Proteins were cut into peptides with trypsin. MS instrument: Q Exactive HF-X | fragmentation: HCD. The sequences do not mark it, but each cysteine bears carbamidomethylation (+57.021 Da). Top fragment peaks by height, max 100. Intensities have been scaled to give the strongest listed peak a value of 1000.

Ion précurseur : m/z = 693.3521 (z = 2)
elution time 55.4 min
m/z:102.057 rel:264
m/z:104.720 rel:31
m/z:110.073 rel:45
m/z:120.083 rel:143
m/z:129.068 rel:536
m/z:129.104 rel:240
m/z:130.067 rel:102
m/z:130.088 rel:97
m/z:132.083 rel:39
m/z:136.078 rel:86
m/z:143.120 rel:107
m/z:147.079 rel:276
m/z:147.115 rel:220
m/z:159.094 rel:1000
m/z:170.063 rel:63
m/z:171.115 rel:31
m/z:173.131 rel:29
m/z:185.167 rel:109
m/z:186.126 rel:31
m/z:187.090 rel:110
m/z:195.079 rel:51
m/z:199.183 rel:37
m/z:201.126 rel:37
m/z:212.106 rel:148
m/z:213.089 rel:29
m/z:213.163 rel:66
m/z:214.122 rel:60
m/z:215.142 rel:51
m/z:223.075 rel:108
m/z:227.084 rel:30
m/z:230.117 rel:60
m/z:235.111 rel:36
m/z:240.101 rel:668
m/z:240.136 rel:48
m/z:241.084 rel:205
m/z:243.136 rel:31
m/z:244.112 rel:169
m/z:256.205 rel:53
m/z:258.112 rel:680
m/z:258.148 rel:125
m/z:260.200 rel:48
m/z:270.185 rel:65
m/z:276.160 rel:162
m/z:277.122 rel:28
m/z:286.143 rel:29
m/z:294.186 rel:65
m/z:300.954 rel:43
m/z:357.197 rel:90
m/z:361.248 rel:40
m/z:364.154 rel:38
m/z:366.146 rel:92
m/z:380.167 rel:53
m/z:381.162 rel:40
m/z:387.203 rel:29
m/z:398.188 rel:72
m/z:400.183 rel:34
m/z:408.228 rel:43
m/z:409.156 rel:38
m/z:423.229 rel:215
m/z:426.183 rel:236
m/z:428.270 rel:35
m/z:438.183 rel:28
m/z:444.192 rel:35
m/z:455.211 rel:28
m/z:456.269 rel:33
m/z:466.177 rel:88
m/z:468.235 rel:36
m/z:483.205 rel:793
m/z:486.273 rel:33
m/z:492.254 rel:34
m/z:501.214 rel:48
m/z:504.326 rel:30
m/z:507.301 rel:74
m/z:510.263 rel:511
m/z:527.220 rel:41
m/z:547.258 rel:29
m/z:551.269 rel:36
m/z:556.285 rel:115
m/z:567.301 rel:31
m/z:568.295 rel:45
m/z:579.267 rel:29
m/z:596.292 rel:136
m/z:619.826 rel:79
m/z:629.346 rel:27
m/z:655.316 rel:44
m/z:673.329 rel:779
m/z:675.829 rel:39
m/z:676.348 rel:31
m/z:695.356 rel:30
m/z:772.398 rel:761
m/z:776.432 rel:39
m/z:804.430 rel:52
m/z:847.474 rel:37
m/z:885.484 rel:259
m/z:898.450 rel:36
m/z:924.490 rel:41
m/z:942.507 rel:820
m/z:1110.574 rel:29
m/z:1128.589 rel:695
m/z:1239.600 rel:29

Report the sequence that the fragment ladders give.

The precursor sits at m/z 693.3521 with charge 2+, so the neutral mass is 1384.690 Da.

y series, read from the C-terminus, beginning at water plus a proton (19.018):
y1 147.115: +128.097 = K
y2 276.160: +129.045 = E
y3 423.229: +147.069 = F
y4 510.263: +87.034 = S
y5 673.329: +163.066 = Y
y6 772.398: +99.069 = V
y7 885.484: +113.086 = L/I
y8 942.507: +57.023 = G
y9 1128.589: +186.082 = W
MH+ - last y ion: 257.11 = a gap that fits A + W, or E + Q (order open)

b series, read from the N-terminus, starting from a proton (1.007):
b2 258.112: +257.105 = a gap that fits A + W, or E + Q (order open)
b3 444.192: +186.080 = W
b4 501.214: +57.022 = G

Sequence with mass gaps: <gap 257.105>WGLVYSFEK. Read L as L or I.

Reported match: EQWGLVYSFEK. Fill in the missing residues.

257.105 = EQ (calculated 257.101)
Calculated mass 1384.666 Da; observed 1384.690 Da.

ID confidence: 0.99
Peak labels:
159.094  imm(W)
942.507  y8
483.205  b4-H2O
673.329  y5
772.398  y6
1128.589  y9
258.112  b2
240.101  b2-H2O
510.263  y4
102.057  a1
885.484  y7
129.104  y1-H2O
426.183  b3-H2O
147.115  y1
423.229  y3
241.084  b2-NH3
244.112  int(WG)
276.160  y2
120.083  imm(F)
596.292  b5-H2O
258.148  y2-H2O
556.285  y9-NH3++
185.167  int(LV-CO)
143.120  int(GL-CO)
130.088  y1-NH3
357.197  int(WGL)
136.078  imm(Y)
619.826  y10-H2O++
213.163  int(LV)
270.185  int(GLV)
230.117  a2
501.214  b4
655.316  y5-H2O
527.220  int(YSFE)
924.490  y8-H2O
364.154  int(SFE)
235.111  int(SF)
444.192  b3
492.254  y4-H2O
456.269  int(WGLV)
171.115  int(GL)
695.356  b6-H2O
1110.574  y9-H2O
277.122  int(FE)